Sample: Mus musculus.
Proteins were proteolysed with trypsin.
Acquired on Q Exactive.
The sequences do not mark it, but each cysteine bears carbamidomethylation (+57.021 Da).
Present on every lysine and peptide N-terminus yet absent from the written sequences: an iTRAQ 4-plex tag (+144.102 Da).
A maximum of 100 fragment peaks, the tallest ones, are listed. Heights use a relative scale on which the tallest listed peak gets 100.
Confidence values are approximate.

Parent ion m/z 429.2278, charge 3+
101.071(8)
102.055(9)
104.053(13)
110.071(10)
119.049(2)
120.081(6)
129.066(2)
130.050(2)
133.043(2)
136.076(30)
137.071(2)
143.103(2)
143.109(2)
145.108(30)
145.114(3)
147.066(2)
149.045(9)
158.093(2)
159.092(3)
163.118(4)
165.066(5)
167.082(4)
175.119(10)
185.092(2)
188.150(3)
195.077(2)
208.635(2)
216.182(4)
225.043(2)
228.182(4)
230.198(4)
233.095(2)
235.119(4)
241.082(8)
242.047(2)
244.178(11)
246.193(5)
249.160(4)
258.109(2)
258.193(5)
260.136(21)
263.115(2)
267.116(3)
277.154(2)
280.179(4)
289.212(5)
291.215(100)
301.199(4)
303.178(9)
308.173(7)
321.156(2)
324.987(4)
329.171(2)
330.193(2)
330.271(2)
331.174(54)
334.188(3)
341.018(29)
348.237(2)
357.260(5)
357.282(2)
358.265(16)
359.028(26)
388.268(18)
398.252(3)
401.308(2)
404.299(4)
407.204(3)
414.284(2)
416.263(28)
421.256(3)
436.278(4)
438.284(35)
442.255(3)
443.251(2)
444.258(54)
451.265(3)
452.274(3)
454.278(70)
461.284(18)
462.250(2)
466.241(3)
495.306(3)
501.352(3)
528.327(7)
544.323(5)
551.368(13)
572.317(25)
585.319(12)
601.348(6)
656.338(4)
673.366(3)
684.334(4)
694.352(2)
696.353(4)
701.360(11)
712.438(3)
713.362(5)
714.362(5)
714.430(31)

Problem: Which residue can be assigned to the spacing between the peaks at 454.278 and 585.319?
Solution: The step is 131.041; methionine (M) has residue mass 131.040 and matches it.

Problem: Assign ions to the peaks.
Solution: 291.22 is y1+ +K; 454.28 is y2+ +Y; 585.32 is y3+ +M; 714.36 is y4+ +E; 260.14 is b1+ +D; 331.17 is b2+ +A; 444.26 is b3+ +L; 572.32 is b4+ +Q; 701.36 is b5+ +E; 696.35 is y4-H2O+; 684.33 is b5-NH3+; 303.18 is a2+; 416.26 is a3+; 544.32 is a4+; 673.37 is a5+; 258.11 is QE internal; 101.07 is imm(Q); 102.06 is imm(E); 104.05 is imm(M); 136.08 is imm(Y); 145.11 is tag ion

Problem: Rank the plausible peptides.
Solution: DALQEMYK, high

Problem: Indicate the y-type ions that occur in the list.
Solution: y1, y2, y3 and y4.

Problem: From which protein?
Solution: 1-acyl-sn-glycerol-3-phosphate acyltransferase gamma (Agpat3, Q9D517), residues 282 to 289.

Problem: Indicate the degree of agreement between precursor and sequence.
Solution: -0.9 ppm, based on a calculated m/z of 429.2282.

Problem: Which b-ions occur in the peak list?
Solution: b1, b2, b3, b4 and b5.